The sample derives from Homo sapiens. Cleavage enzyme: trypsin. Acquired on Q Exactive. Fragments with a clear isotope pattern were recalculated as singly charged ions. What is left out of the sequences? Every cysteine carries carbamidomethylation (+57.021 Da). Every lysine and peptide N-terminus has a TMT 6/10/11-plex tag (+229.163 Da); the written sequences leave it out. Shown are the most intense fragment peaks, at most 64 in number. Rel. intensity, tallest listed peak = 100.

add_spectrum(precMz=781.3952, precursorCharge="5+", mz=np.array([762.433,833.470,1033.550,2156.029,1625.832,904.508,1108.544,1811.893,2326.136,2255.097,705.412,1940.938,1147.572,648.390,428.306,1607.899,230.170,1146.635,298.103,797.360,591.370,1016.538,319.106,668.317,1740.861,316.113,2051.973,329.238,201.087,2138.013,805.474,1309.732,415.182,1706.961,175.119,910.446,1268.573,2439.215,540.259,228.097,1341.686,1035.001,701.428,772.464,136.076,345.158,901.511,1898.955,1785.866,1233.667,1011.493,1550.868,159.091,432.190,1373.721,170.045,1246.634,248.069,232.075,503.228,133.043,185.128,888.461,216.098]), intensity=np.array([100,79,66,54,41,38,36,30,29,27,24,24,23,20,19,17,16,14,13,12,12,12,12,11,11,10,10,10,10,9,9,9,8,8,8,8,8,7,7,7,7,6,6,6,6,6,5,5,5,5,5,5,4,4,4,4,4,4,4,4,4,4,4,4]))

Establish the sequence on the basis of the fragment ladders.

The precursor at m/z 781.3952 with charge 5+ has a neutral mass of 3901.940 Da.

y ions read from the C-terminal end; the starting point is water plus a proton (19.018):
y1 175.119: +156.101 = R
y 540.259: +365.140 = a gap, not read here
y 668.317: +128.058 = Q
y 797.360: +129.043 = E
y 910.446: +113.086 = L/I
y 1011.493: +101.047 = T
y 1108.544: +97.051 = P
y 1268.573: +160.029 = C(+57.02)
y 1625.832: +357.259 = K(+229.16)
y 1740.861: +115.029 = D
y 1811.893: +71.032 = A
y 1940.938: +129.045 = E
y 2156.029: +215.091 = a gap (could be N + T, or Q + S, in either order)
y 2255.097: +99.068 = V
y 2326.136: +71.039 = A
y 2439.215: +113.079 = L/I
Gap between the last y ion and the whole peptide (MH+): 1463.73 = a gap, not read here

b ladder, starting at 1.007 for a proton, read from the N-terminus:
b1 329.238: +328.231 = V with the terminal +229.16
b2 428.306: +99.068 = V
b3 591.370: +163.064 = Y
b4 648.390: +57.020 = G
b5 705.412: +57.022 = G
b6 762.433: +57.021 = G
b7 833.470: +71.037 = A
b8 904.508: +71.038 = A
b9 1033.550: +129.042 = E
b10 1146.635: +113.085 = L/I
b11 1233.667: +87.032 = S

The complement of y 2439.215 lies 231.07 from b 1233.667: a gap (could be A + C(+57.02), in either order)

These singly charged ions give only part of the sequence: VVYGGGAAELS[gap 231.07]LAV[gap 215.091]EADKCPTLEQ[gap 365.140]R. Each L may be isoleucine.

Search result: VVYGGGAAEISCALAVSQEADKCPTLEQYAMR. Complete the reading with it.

231.07 Da is C[Carbamidomethyl]A, whose residues add up to 231.068.
215.091 Da is SQ, whose residues add up to 215.091.
365.140 Da is YAM, whose residues add up to 365.141.
The peptide's calculated mass is 3901.942 Da.

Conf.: 0.99
Matched peaks:
m/z 175.119: y1
m/z 540.259: y4
m/z 668.317: y5
m/z 797.360: y6
m/z 910.446: y7
m/z 1011.493: y8
m/z 1108.544: y9
m/z 1268.573: y10
m/z 1625.832: y11
m/z 1740.861: y12
m/z 1811.893: y13
m/z 1940.938: y14
m/z 1035.001: y15++
m/z 2156.029: y16
m/z 2255.097: y17
m/z 2326.136: y18
m/z 2439.215: y19
m/z 329.238: b1
m/z 428.306: b2
m/z 591.370: b3
m/z 648.390: b4
m/z 705.412: b5
m/z 762.433: b6
m/z 833.470: b7
m/z 904.508: b8
m/z 1033.550: b9
m/z 1146.635: b10
m/z 1233.667: b11
m/z 2051.973: y15-NH3
m/z 2138.013: y16-H2O
m/z 1246.634: y20-H2O++
m/z 805.474: a7
m/z 185.128: AL internal
m/z 201.087: AE internal
m/z 216.098: SQ internal
m/z 232.075: CA internal
m/z 248.069: SC internal
m/z 298.103: EAD-H2O internal
m/z 316.113: EAD internal
m/z 319.106: SCA internal
m/z 345.158: CAL internal
m/z 432.190: ISCA internal
m/z 133.043: immonium C(cam)
m/z 136.076: immonium Y
m/z 230.170: intact tag